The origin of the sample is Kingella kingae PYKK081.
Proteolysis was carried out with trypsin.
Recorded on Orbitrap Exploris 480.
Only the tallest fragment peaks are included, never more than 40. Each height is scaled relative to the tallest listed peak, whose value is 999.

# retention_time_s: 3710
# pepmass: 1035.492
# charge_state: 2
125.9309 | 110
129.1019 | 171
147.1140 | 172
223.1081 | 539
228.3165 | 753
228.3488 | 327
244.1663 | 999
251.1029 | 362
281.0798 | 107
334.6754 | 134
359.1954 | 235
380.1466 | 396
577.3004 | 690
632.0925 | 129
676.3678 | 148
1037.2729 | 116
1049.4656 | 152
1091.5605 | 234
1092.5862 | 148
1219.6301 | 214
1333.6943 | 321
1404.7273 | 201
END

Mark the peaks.
- y1-H2O, 129.1019
- y1, 147.1140
- a2, 223.1081
- y2, 244.1663
- b2, 251.1029
- y3, 359.1954
- b3, 380.1466
- y5, 577.3004
- y6, 676.3678
- y10, 1091.5605
- y11, 1219.6301
- y12, 1333.6943
- y13, 1404.7273

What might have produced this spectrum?
SYEASQANQSTQVVFADPK
Match probability: 99%

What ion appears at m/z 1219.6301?
The ion at m/z 1219.6301 is y11, corresponding to the last 11 residues (QSTQVVFADPK), charge 1+.